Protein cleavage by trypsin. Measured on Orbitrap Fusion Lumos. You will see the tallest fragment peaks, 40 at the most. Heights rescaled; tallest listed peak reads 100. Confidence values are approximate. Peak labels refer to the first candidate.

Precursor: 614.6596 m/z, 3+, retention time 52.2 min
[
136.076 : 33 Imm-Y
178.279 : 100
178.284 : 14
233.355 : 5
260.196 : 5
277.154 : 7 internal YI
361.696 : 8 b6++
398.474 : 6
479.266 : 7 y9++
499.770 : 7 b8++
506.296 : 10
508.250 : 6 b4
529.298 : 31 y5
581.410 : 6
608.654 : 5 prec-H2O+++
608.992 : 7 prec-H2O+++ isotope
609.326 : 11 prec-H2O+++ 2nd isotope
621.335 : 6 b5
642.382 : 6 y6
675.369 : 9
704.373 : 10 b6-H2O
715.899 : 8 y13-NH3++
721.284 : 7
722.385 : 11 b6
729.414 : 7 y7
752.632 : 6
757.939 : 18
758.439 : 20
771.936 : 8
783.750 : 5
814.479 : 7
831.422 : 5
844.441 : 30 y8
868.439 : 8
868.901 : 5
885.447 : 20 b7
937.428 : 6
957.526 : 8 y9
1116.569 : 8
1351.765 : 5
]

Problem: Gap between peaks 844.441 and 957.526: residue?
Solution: Taking the difference yields 113.085, in agreement with leucine or isoleucine (L/I), residue mass 113.084.

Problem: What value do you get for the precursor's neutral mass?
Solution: That works out to 1840.957 Da: (m/z − 1.00728) × 3.

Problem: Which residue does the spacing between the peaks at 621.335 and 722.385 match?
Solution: Gap: 101.050 | Match: threonine (T) | Residue mass: 101.048

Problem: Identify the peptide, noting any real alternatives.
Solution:
1. HEQILTYIDSLPVGEK: 0.99

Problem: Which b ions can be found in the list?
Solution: b4, b5, b6, b7 and b8.

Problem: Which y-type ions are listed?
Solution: y5, y6, y7, y8 and y9.

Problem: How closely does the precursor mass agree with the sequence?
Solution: Taking 614.6596 as the calculated m/z, the error equals -0.1 ppm.

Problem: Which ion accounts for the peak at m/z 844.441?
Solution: That's y8 at m/z 844.441, in other words the last 8 residues (DSLPVGEK), charge 1+.